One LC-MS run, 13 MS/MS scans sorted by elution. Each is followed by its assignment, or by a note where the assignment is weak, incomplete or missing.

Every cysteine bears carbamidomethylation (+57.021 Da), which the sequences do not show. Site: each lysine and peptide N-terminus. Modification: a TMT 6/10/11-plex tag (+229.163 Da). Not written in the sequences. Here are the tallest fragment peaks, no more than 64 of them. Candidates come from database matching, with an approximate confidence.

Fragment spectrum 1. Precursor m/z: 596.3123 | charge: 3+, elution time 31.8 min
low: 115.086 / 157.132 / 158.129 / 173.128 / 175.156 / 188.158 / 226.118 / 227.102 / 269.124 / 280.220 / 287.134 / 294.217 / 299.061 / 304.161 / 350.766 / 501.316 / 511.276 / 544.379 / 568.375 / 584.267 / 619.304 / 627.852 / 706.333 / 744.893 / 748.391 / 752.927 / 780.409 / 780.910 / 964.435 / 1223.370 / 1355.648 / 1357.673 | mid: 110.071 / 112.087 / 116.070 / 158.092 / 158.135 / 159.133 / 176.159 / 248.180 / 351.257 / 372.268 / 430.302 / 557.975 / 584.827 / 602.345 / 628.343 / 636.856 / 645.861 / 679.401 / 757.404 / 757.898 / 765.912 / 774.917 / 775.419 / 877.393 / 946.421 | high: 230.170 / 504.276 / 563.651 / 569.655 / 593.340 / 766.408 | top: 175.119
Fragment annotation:
- 175.12: y1
- 504.28: y4
- 563.65: parent-H3PO4³⁺
- 593.34: b7-H3PO4²⁺
- 230.17: whole tag
- 946.42: y9-H3PO4
- 112.09: imm(R-NH3)
- 877.39: y8
- 636.86: b8-H3PO4²⁺
- 158.09: y1-NH3
- 372.27: b2²⁺
- 304.16: y2
- 287.13: y2-NH3
- 294.22: b1²⁺
- 619.30: y5
- 706.33: y6
Likeliest peptide: KRS(ph)GNSDSIER - tentative; alternatively KRSGNS(ph)DSIER - tentative
The site of the modification is ambiguous.

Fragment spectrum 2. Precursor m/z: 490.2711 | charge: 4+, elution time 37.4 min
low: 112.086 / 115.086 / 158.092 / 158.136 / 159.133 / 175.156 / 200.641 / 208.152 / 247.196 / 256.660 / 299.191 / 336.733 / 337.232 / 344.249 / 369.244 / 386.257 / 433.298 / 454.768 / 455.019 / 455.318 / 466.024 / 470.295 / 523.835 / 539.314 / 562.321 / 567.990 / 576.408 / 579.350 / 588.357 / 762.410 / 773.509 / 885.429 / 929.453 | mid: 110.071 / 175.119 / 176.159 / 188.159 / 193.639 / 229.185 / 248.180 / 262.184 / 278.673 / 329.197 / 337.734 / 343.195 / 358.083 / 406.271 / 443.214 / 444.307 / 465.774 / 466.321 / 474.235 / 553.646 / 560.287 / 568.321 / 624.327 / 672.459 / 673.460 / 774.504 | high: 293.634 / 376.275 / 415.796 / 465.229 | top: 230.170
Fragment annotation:
- 230.17: whole tag
- 415.80: y3²⁺
- 376.28: y1
- 465.23: b6-H3PO4²⁺
- 278.67: b3-H3PO4²⁺
- 466.32: y4²⁺
- 343.20: b4-H3PO4²⁺
- 193.64: b1²⁺
- 465.77: parent-H3PO4⁴⁺
- 929.45: b6-H3PO4
- 466.02: parent-H3PO4⁴⁺ iso1
- 470.30: b2-NH3
- 588.36: y6²⁺
- 523.84: y5²⁺
- 112.09: imm(R-NH3)
- 579.35: y6-H2O²⁺
Likeliest peptide: RTS(ph)EEDTPKK - good; alternatively RT(ph)SEEDTPKK - speculative
The site of the modification is ambiguous.
Modified residues: phosphorylation on S3
Theoretical neutral mass: 1957.0490 Da
Bond coverage: 6 of 9
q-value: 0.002
Residues the ladder does not order: T2-E4, P8-K9

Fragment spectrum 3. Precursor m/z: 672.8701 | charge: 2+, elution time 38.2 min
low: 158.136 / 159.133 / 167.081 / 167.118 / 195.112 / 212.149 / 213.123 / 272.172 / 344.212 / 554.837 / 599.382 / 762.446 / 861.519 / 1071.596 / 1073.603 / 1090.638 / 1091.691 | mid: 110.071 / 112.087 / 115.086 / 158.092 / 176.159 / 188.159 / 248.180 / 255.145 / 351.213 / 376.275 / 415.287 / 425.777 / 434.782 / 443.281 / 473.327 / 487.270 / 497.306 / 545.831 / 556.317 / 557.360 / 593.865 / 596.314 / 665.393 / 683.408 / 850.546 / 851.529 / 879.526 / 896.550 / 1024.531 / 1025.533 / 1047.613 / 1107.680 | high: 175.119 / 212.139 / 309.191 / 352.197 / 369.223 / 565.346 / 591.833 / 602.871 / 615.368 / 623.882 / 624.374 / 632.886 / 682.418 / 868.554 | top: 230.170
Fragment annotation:
- 230.17: whole tag
- 175.12: y1
- 369.22: y3
- 565.35: y5
- 623.88: parent-H3PO4²⁺
- 682.42: b5-H3PO4
- 352.20: y3-NH3
- 112.09: imm(R-NH3)
- 415.29: a3
- 158.09: y1-NH3
- 443.28: b3
- 255.15: y2-NH3
- 351.21: y3-H2O
- 344.21: b2
- 599.38: b4
- 272.17: y2
Likeliest peptide: GGVRT(ph)PVPPR - firm
Modified residues: phosphorylation on T5
Theoretical neutral mass: 1343.7278 Da
Bond coverage: 7 of 9
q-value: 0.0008
Residues the ladder does not order: G1-G2, P6-V7

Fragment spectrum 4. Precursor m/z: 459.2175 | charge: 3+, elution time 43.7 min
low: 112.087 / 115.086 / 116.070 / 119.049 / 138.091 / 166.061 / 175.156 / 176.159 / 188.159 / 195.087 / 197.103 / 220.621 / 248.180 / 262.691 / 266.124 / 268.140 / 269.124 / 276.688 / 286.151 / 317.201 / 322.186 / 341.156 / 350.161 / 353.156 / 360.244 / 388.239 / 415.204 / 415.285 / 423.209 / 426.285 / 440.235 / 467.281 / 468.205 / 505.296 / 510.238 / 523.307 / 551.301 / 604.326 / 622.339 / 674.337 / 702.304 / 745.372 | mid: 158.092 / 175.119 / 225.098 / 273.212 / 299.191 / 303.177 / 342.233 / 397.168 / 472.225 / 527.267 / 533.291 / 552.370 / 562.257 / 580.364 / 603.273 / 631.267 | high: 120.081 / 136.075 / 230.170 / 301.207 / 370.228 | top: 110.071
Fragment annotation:
- 110.07: imm(H)
- 120.08: imm(F)
- 136.08: imm(Y)
- 230.17: whole tag
- 370.23: b2-H3PO4
- 175.12: y1
- 527.27: y4
- 533.29: b3-H3PO4
- 603.27: a3
- 631.27: b3
- 158.09: y1-NH3
- 303.18: y2
- 225.10: int(SH)
- 397.17: b1
- 440.24: y3
- 674.34: y5
- 286.15: y2-NH3
- 604.33: b4-H3PO4
- 112.09: imm(R-NH3)
- 220.62: y3²⁺
- 702.30: b4
- 423.21: y3-NH3
- 468.21: b2
- 745.37: y6
- 353.16: int(SHQ)
- 266.12: int(HQ)
- 197.10: int(SH-CO)
- 510.24: y4-NH3
Likeliest peptide: S(ph)AYAFSHQR - firm
Modified residues: phosphorylation on S1
Theoretical neutral mass: 1374.6285 Da
Bond coverage: 8 of 8
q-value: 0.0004
Residues the ladder does not order: none

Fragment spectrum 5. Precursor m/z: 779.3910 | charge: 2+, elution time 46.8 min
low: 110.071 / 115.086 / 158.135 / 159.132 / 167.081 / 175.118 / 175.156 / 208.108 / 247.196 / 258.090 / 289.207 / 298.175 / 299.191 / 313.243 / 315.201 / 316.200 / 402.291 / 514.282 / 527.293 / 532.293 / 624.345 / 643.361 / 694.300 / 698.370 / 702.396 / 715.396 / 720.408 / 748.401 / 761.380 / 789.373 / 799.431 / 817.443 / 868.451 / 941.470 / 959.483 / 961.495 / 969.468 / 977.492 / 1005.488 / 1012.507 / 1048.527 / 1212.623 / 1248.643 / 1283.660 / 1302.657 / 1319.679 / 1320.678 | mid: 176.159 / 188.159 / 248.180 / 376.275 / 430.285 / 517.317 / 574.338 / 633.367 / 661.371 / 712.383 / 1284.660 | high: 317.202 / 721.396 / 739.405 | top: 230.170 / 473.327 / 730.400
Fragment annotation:
- 230.17: whole tag
- 473.33: y2
- 317.20: b1
- 430.29: b2
- 517.32: b3
- 574.34: b4
- 376.28: y1
- 661.37: b5
- 289.21: a1
- 402.29: a2
- 799.43: y5-H3PO4
- 258.09: int(PC)
- 643.36: b5-H2O
Likeliest peptide: SLSGSS(ph)PCPK - good
Modified residues: phosphorylation on S6
Theoretical neutral mass: 1556.7675 Da
Bond coverage: 7 of 9
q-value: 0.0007
Residues the ladder does not order: S6-C8

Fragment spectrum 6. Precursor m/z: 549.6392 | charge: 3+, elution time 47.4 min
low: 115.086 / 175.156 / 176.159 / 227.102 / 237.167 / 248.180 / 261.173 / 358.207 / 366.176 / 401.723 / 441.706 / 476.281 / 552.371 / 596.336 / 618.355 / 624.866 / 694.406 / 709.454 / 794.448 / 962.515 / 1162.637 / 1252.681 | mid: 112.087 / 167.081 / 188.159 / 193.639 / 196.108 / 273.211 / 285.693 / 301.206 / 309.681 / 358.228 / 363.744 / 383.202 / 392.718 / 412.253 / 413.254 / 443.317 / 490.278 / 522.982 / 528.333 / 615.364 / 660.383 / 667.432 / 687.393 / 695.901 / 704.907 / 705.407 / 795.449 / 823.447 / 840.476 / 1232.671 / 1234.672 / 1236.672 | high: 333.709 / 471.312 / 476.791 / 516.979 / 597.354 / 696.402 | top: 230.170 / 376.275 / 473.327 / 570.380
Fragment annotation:
- 230.17: whole tag
- 376.28: y1
- 473.33: y2
- 570.38: y3
- 597.35: b5-H3PO4
- 516.98: parent-H3PO4³⁺
- 471.31: b3
- 476.79: y6²⁺
- 358.23: b2
- 443.32: a3
- 285.69: y3²⁺
- 528.33: b4
- 301.21: b1
- 273.21: a1
- 363.74: y4²⁺
- 112.09: imm(R-NH3)
- 383.20: int(PER)
- 823.45: b7-H3PO4
- 490.28: b8-H3PO4²⁺
- 237.17: y2²⁺
- 624.87: y10-H3PO4²⁺
- 709.45: y4-NH3
- 552.37: y3-H2O
- 694.41: b6-H3PO4
- 227.10: int(PE)
Likeliest peptide: AGLGS(ph)PERPPK - firm
Modified residues: phosphorylation on S5
Theoretical neutral mass: 1645.8959 Da
Bond coverage: 9 of 10
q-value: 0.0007
Residues the ladder does not order: P6-E7

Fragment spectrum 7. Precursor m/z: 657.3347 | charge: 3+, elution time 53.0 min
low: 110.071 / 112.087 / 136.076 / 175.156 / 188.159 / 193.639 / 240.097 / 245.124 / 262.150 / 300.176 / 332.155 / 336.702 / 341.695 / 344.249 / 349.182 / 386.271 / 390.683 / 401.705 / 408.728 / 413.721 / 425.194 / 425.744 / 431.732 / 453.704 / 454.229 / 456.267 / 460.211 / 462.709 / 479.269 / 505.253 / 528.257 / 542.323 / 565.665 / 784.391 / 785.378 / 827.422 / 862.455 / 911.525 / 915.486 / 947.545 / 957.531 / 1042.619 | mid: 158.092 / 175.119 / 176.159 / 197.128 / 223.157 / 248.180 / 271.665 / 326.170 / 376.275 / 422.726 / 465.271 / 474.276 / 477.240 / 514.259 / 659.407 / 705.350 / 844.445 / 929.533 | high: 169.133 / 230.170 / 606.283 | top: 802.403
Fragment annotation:
- 802.40: y7
- 169.13: int(PV-CO)
- 230.17: whole tag
- 606.28: y5
- 705.35: y6
- 175.12: y1
- 477.24: y4
- 422.73: b7-H3PO4²⁺
- 197.13: int(PV)
- 271.67: b3-H3PO4²⁺
- 844.45: b7-H3PO4
- 158.09: y1-NH3
- 326.17: int(PVE)
- 785.38: y7-NH3
- 915.49: y8
- 462.71: b7-H2O²⁺
- 390.68: b5-H2O²⁺
- 542.32: b3-H3PO4
- 479.27: b8-H3PO4²⁺
- 957.53: b8-H3PO4
- 784.39: y7-H2O
- 332.16: y3-NH3
- 454.23: int(PVEQ)
- 245.12: y2-NH3
- 349.18: y3
- 386.27: b1
- 193.64: b1²⁺
- 528.26: b8²⁺
- 112.09: imm(R-NH3)
- 300.18: b4-H3PO4²⁺
- 401.71: y7²⁺
- 460.21: y4-NH3
- 262.15: y2
Likeliest peptide: RSS(ph)GTSGLLPVEQSSR - fair; alternatively RS(ph)SGTSGLLPVEQSSR - speculative
The site of the modification is ambiguous.

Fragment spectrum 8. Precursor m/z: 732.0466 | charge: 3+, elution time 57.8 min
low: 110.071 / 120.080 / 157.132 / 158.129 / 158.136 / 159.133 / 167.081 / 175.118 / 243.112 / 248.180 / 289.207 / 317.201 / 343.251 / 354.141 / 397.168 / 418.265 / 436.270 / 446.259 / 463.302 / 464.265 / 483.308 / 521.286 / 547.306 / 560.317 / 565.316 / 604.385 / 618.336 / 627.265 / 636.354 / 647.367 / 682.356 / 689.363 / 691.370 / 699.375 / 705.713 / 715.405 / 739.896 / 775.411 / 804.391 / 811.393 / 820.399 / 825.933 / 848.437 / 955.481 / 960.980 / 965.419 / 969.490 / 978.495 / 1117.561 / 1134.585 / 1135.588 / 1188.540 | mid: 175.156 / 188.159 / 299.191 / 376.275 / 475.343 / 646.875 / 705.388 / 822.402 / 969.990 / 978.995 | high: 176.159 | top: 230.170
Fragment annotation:
- 230.17: whole tag
- 376.28: y1
- 475.34: y2
- 604.39: y3
- 317.20: b1
- 289.21: a1
- 446.26: b2-H2O
- 464.27: b2
- 547.31: b3-H2O
- 565.32: b3
- 636.35: b4
- 120.08: imm(F)
- 436.27: a2
Likeliest peptide: SFTAADS(ph)KDEEVK - tentative; alternatively SFT(ph)AADSKDEEVK - speculative; alternatively S(ph)FTAADSKDEEVK - speculative
The site of the modification is ambiguous.

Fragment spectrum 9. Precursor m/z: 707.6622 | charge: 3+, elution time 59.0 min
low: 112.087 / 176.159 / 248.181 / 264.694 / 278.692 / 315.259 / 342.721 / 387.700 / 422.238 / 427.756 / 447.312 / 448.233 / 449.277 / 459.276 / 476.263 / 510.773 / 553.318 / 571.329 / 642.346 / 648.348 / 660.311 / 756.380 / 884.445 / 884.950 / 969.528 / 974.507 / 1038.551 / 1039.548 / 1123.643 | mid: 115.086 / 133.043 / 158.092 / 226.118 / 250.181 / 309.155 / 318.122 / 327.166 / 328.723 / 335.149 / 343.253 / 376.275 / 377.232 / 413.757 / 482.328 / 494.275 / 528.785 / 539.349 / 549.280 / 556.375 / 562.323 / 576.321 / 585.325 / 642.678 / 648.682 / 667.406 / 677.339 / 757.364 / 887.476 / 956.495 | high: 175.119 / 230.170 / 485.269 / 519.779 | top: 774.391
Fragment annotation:
- 774.39: y6
- 230.17: whole tag
- 485.27: b7-H3PO4²⁺
- 175.12: y1
- 549.28: y4
- 226.12: int(PQ)
- 318.12: y2-NH3
- 677.34: y5
- 327.17: int(PQT)
- 377.23: b5-H3PO4²⁺
- 309.16: int(PQT-H2O)
- 956.50: y8-H3PO4
- 887.48: y7
- 667.41: b4-NH3
- 539.35: b3-NH3
- 556.38: b3
- 133.04: imm(C(cam))
- 757.36: y6-NH3
- 343.25: b1
- 158.09: y1-NH3
- 482.33: b2-NH3
- 250.18: b2²⁺
- 335.15: y2
- 969.53: b7-H3PO4
- 342.72: b4²⁺
- 660.31: y5-NH3
- 278.69: b3²⁺
- 427.76: b6-H3PO4²⁺
- 756.38: y6-H2O
- 448.23: y3
- 315.26: a1
- 387.70: y6²⁺
- 112.09: imm(R-NH3)
Likeliest peptide: LRGQS(ph)TDS(ph)LPQTICR - good
Modified residues: phosphorylation on S5 and phosphorylation on S8
Theoretical neutral mass: 2119.9690 Da
Bond coverage: 11 of 14
Residues the ladder does not order: S5-S8

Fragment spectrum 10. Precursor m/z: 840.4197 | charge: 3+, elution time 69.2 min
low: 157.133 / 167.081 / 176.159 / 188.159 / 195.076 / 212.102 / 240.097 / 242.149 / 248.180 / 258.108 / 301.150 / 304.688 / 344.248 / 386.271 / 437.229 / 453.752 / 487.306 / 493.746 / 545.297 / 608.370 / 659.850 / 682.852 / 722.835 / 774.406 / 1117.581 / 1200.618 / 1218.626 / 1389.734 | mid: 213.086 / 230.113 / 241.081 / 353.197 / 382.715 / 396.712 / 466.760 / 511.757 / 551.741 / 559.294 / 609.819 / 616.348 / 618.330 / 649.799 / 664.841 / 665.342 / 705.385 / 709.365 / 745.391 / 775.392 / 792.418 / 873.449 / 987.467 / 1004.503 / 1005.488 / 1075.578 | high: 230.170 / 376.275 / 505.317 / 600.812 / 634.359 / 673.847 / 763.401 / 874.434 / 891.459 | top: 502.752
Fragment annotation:
- 502.75: b7-H3PO4²⁺
- 230.17: whole tag
- 376.28: y1
- 634.36: y3
- 763.40: y4
- 505.32: y2
- 891.46: y5
- 673.85: b10-H3PO4²⁺
- 874.43: y5-NH3
- 1004.50: b7-H3PO4
- 551.74: b7²⁺
- 705.39: b4-H3PO4
- 353.20: b4-H3PO4²⁺
- 609.82: b9-H3PO4²⁺
- 230.11: int(TQ)
- 396.71: b5-H3PO4²⁺
- 213.09: int(PD)
- 1075.58: y7
- 709.37: b11-H3PO4²⁺
- 616.35: y3-H2O
- 873.45: y5-H2O
- 792.42: b5-H3PO4
- 745.39: y4-H2O
- 649.80: b9-H2O²⁺
- 559.29: b8-H3PO4²⁺
- 386.27: b1
- 301.15: int(TQA)
- 487.31: y2-H2O
- 437.23: y5-H2O²⁺
- 608.37: a3
- 1117.58: b8-H3PO4
- 722.84: b10²⁺
- 242.15: int(IQ)
- 240.10: int(QE-H2O)
- 1218.63: b9-H3PO4
- 258.11: int(QE)
- 212.10: int(TQ-H2O)
Likeliest peptide: RSYS(ph)SPDITQAIQEEEK - fair; alternatively RS(ph)YSSPDITQAIQEEEK - speculative; alternatively RSYSS(ph)PDITQAIQEEEK - speculative
The site of the modification is ambiguous.

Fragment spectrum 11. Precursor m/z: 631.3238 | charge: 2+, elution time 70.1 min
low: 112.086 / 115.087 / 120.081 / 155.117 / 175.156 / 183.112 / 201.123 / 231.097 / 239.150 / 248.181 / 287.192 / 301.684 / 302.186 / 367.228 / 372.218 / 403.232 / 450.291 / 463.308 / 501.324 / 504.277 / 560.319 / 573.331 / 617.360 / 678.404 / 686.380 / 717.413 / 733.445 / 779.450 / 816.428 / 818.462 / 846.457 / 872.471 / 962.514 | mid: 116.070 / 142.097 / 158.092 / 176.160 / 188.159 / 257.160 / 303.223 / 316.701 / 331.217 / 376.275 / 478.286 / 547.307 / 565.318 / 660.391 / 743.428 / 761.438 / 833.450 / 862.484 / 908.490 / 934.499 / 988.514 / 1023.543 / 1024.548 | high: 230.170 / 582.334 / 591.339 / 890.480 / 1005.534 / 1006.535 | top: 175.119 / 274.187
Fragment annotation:
- 274.19: y2
- 175.12: y1
- 230.17: whole tag
- 582.33: parent-H3PO4²⁺
- 890.48: b6-H3PO4
- 331.22: b1
- 547.31: b3-H3PO4
- 660.39: b4-H3PO4
- 761.44: b5-H3PO4
- 158.09: y1-NH3
- 257.16: y2-NH3
- 478.29: b2
- 303.22: a1
- 833.45: y7-H3PO4
- 686.38: y6-H3PO4
- 120.08: imm(F)
- 617.36: y5
- 112.09: imm(R-NH3)
- 403.23: y3
- 504.28: y4
- 450.29: a2
- 231.10: int(TE)
Likeliest peptide: TFS(ph)LTEVR - good; alternatively TFSLT(ph)EVR - speculative
The site of the modification is ambiguous.
Modified residues: phosphorylation on S3
Theoretical neutral mass: 1260.6318 Da
Bond coverage: 7 of 7
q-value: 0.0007
Residues the ladder does not order: none

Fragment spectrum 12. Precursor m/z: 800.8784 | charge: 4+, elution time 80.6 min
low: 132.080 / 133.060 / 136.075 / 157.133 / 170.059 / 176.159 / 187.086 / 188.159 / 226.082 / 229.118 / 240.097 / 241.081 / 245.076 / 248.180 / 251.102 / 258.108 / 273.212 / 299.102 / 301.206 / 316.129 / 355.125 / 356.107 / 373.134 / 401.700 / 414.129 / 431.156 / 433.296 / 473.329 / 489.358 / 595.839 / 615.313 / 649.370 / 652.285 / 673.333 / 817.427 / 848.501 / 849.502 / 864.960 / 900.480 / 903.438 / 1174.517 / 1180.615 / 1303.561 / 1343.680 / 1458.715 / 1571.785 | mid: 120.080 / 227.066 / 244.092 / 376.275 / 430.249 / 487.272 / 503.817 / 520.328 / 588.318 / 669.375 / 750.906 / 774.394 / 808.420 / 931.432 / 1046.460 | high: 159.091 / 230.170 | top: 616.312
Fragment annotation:
- 616.31: b4
- 230.17: whole tag
- 159.09: imm(W)
- 1046.46: b7
- 931.43: b6
- 503.82: y5²⁺
- 808.42: y10-H3PO4²⁺
- 750.91: y9-H3PO4²⁺
- 588.32: a4
- 120.08: imm(F)
- 669.38: y8-H3PO4²⁺
- 520.33: y3
- 244.09: int(DQ)
- 430.25: b2
- 376.28: y1
- 227.07: int(ED-H2O)
- 487.27: b3
- 649.37: y4
- 864.96: y11-H3PO4²⁺
- 595.84: y7-H3PO4²⁺
- 301.21: b1
- 136.08: imm(Y)
- 433.30: y2
- 900.48: y12-H3PO4²⁺
- 373.13: int(EDQ)
- 258.11: int(QE)
- 903.44: a6
- 1174.52: b8
- 245.08: int(ED)
- 240.10: int(QE-H2O)
- 273.21: a1
- 229.12: int(LD)
- 355.13: int(EDQ-H2O)
- 1303.56: b9
- 316.13: int(EW)
- 431.16: int(WED)
Likeliest peptide: AEGEWEDQEALDYFS(ph)DKESGK - firm
Modified residues: phosphorylation on S15
Theoretical neutral mass: 3199.4843 Da
Bond coverage: 13 of 20
Residues the ladder does not order: W5-E6, A10-D16

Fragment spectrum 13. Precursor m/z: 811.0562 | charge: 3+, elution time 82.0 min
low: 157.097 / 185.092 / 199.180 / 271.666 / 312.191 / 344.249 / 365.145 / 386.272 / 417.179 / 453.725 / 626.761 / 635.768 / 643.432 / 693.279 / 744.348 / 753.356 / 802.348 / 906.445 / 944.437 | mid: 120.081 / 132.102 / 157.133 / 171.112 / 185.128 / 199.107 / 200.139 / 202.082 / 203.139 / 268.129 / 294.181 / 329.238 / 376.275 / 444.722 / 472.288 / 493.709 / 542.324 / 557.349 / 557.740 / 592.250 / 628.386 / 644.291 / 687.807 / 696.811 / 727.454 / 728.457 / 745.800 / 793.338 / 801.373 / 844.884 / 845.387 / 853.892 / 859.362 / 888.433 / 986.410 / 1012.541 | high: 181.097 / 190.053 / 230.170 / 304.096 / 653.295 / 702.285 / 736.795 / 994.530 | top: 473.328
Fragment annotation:
- 736.80: b12-H2O²⁺
- 653.30: b11-H3PO4²⁺
- 230.17: whole tag
- 702.29: b11²⁺
- 542.32: b3-H3PO4
- 493.71: b7²⁺
- 444.72: b7-H3PO4²⁺
- 745.80: b12²⁺
- 696.81: b12-H3PO4²⁺
- 132.10: y1
- 203.14: y2
- 986.41: b7
- 888.43: b7-H3PO4
- 557.74: b8²⁺
- 592.25: b9-H2O²⁺
- 185.13: y2-H2O
- 859.36: b14²⁺
- 793.34: b13-H2O²⁺
- 853.89: b15-H3PO4²⁺
- 294.18: int(PTL-H2O)
- 693.28: b11-H2O²⁺
- 271.67: b3-H3PO4²⁺
- 312.19: int(PTL)
- 802.35: b13²⁺
- 386.27: b1
- 635.77: b10-H2O²⁺
- 753.36: b13-H3PO4²⁺
Likeliest peptide: RSS(ph)SSGDQSSDSLNSPTLLAL - tentative; alternatively RS(ph)SSSGDQSSDSLNSPTLLAL - speculative; alternatively RSSSS(ph)GDQSSDSLNSPTLLAL - speculative; alternatively RSSS(ph)SGDQSSDSLNSPTLLAL - speculative
The site of the modification is ambiguous.

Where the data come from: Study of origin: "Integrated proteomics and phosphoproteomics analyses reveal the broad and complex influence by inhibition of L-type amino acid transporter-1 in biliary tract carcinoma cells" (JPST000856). Biological source: Homo sapiens. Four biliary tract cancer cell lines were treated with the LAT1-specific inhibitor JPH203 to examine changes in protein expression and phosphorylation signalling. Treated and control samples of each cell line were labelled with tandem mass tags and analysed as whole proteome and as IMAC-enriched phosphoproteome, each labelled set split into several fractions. Sample conditions: strain: KKU-213; material: biliary tract cancer cells; extract: IMAC phosphopeptide enrichment. Digestion protease: trypsin. Spectra were acquired on Q Exactive.